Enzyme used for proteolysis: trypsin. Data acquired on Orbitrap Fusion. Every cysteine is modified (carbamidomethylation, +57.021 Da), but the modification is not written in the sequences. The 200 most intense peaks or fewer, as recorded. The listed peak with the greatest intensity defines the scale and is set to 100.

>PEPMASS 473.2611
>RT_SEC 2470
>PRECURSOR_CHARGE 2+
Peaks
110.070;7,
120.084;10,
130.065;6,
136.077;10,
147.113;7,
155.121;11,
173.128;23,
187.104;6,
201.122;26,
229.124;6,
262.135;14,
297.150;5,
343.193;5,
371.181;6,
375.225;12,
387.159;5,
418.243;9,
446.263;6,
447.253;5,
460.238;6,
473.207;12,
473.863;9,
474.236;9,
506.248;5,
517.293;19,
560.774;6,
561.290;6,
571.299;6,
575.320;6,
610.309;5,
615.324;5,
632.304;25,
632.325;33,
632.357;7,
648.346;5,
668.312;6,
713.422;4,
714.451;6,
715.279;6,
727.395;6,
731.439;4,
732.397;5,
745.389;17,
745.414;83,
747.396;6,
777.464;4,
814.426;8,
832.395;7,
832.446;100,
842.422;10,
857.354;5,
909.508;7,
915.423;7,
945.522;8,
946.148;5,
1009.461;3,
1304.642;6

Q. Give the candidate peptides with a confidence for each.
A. LSLDAALDK
Confidence: very strong, 99%

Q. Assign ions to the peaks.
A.
ion	m/z
y1	147.113
a2	173.128
b2	201.122
y2	262.135
y3	375.225
y4	446.263
y5	517.293
b6	571.299
y6	632.325
y7-H2O	727.395
y7	745.414
y8-H2O	814.426
y8	832.446
parent	945.522